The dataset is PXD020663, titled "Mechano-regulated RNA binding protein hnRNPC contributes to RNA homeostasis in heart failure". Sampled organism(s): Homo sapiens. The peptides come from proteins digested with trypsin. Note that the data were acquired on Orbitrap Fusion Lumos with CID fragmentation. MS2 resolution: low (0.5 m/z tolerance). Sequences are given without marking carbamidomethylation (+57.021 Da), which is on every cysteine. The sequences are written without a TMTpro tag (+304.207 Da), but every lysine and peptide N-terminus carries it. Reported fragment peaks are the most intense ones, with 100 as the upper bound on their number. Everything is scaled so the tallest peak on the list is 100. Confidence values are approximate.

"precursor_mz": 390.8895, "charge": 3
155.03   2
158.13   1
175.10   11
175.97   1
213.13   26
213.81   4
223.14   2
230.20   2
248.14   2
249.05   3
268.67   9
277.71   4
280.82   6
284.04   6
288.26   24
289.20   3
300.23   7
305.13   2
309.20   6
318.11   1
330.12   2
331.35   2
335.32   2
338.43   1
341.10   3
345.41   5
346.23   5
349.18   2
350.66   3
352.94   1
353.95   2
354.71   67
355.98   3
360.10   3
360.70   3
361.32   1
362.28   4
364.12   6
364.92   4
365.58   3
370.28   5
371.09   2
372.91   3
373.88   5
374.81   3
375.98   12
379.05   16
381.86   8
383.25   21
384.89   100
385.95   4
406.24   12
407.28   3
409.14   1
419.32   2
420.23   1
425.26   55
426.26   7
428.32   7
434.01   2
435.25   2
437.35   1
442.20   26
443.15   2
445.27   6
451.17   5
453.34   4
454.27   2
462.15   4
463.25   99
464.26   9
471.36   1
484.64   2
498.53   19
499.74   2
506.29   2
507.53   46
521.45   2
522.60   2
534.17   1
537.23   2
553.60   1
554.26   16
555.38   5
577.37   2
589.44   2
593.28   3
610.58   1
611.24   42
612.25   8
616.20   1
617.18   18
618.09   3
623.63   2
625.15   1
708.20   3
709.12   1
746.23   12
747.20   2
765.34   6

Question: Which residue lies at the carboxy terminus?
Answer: R (arginine).

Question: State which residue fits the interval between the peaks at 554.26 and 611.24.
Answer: Between the peaks lies a gap of 56.98, matching glycine (G), for which the residue mass is 57.02.

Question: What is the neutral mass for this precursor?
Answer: The value is 1169.647 Da, the product of (m/z − 1.00728) and 3.

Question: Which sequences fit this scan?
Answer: TGPGEHLR
Certainty: 0.99

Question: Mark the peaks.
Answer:
175.10,y_1
288.26,y_2
425.26,y_3
213.13,y_3^2+
554.26,y_4
277.71,y_4^2+
611.24,y_5
354.71,y_6^2+
765.34,y_7
383.25,y_7^2+
406.24,b_1
463.25,b_2
617.18,b_4
309.20,b_4^2+
746.23,b_5
442.20,b_6^2+
268.67,y_4-H2O^2+
445.27,b_2-H2O
435.25,a_2
384.89,precursor-H2O^3+
426.26,y_3 isotope
464.26,b_2 isotope
555.38,y_4 isotope
612.25,y_5 isotope
618.09,b_4 isotope
747.20,b_5 isotope

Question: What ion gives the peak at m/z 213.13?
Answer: At m/z 213.13 the ion is y_3^2+, which denotes the last 3 residues (HLR), charge 2+.

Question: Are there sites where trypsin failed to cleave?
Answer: Missed cleavages: none.

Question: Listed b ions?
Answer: b1, b2, b4, b5 and b6.

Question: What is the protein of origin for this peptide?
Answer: Thrombospondin-1 (THBS1, P07996), residues 1070 to 1077; the same sequence is also encoded elsewhere (other genes: 1).